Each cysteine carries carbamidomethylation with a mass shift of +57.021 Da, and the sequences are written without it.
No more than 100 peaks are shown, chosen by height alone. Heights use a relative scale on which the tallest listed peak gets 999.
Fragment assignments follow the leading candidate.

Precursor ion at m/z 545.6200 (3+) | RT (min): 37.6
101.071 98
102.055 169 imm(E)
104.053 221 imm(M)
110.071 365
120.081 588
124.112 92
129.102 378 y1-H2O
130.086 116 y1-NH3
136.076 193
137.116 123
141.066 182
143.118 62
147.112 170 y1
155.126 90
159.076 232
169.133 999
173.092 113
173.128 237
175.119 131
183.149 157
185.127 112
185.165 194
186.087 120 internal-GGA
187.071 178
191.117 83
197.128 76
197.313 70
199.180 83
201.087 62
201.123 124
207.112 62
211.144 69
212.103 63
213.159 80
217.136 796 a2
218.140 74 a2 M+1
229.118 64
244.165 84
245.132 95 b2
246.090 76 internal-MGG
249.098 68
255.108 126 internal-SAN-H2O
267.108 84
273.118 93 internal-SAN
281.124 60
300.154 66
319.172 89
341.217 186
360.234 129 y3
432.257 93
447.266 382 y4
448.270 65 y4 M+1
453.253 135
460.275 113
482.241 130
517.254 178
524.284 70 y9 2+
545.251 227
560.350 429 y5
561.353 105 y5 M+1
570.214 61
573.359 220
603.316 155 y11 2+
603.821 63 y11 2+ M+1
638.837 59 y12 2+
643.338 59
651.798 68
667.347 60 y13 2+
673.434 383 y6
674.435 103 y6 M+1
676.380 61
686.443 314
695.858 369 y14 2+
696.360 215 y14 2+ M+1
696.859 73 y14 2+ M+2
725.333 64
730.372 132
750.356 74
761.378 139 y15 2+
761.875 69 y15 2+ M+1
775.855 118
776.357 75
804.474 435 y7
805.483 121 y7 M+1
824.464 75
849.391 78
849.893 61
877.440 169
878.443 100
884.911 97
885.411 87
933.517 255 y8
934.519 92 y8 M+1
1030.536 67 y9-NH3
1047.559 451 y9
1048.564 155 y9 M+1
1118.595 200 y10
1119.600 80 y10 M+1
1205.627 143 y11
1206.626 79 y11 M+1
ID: IMGGASANEMLLSGRK
Match confidence: 90%
Theoretical neutral mass: 1633.8280 Da | Precursor mass error: +6.2 ppm | Cleavages seen: 14 of 15 | Taxon: Homo sapiens | Observed mass: 1633.838 Da | Order not fixed by the main ion series: G14-R15

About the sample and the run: Sampled organism(s): Homo sapiens. Experimental condition: strain: HEK293; material: cells; extract: total proteome; method: SILAC labelling; fraction: 01. Proteins were subjected to digestion with trypsin. Fragmentation by HCD.